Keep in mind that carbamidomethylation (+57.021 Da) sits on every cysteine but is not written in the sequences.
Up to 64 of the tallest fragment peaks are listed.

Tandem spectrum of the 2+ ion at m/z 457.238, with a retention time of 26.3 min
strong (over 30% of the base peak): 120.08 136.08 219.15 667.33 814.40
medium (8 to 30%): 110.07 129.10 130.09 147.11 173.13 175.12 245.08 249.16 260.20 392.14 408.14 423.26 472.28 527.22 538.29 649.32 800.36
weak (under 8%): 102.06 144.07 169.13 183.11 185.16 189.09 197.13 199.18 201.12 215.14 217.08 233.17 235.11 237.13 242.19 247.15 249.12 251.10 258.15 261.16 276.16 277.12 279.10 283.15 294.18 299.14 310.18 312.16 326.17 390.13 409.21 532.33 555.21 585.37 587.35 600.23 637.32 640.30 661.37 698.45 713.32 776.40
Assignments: 147.11 [y1], 260.20 [y2], 423.26 [y3], 538.29 [y4], 667.33 [y5], 814.40 [y6], 247.15 [b2], 129.10 [y1-H2O], 130.09 [y1-NH3], 242.19 [y2-H2O], 649.32 [y5-H2O], 219.15 [a2], 217.08 [internal-ED-CO], 245.08 [internal-ED], 249.12 [internal-FE-CO], 251.10 [internal-DY-CO], 277.12 [internal-FE], 279.10 [internal-DY], 390.13 [internal-EDY-H2O], 408.14 [internal-EDY], 555.21 [internal-FEDY], 102.06 [imm(E)], 120.08 [imm(F)], 136.08 [imm(Y)]
Best hit: VFEDYLK
Reliability: secure, 99%
Chemical formula: C44H64N8O13 | Bonds covered: 6 of 6 | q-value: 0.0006 | Precursor neutral mass: 912.461 Da | Order taken from the database: none

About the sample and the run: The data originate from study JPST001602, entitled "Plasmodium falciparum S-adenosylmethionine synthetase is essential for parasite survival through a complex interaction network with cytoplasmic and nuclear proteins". Sample details: organism: Plasmodium falciparum; strain: NF54; extract: streptavidin pull-down of biotinylated proteins; method: nanoLC-MS/MS Orbitrap Exploris 480 DDA positive mode. Digestion of the proteins employed trypsin. Fragmentation technique: HCD.